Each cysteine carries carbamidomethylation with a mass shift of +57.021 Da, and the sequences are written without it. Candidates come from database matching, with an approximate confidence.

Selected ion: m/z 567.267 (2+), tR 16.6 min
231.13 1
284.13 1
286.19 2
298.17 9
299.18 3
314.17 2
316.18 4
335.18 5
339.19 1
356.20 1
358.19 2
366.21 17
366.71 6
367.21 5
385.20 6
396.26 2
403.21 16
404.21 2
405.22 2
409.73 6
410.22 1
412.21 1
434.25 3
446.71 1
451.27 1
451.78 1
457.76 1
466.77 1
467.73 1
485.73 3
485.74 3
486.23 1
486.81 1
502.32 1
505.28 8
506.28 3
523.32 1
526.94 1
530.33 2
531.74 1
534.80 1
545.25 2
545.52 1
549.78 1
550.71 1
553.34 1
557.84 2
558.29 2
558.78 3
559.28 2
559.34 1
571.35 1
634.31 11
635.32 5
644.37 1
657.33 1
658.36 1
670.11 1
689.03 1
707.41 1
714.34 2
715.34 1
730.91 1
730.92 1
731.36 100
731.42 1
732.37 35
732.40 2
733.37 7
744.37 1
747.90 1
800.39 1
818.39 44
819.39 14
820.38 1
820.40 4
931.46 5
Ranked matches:
1. DSLSPEAVRC (confidence 0.99)
Modifications: only the fixed ones
Theoretical neutral mass: 1132.5183 Da
Matched intensity: 66%
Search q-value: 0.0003
Measured neutral mass: 1132.519 Da
Peptide ends: one end was not made by the enzyme
Order not shown by the fragments: D1-S2, R9-C10
Assigned peaks: 298.17 is b3-H2O; 316.18 is b3; 335.18 is y2; 366.21 is y6^2; 385.20 is b4-H2O; 403.21 is b4; 404.21 is b4 isotope; 409.73 is y7^2; 434.25 is y3; 505.28 is y4; 506.28 is y4 isotope; 634.31 is y5; 635.32 is y5 isotope; 714.34 is y6-NH3; 715.34 is y6-NH3 isotope; 731.36 is y6; 818.39 is y7; 819.39 is y7 isotope; 931.46 is y8

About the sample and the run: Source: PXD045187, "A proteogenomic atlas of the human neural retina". organism=Homo sapiens. Experimental condition: material: neural retina; clinical group: healthy (no visual impairment). Protease used: chymotrypsin. Run on timsTOF Pro 2. MS2 resolution: low (0.5 m/z tolerance).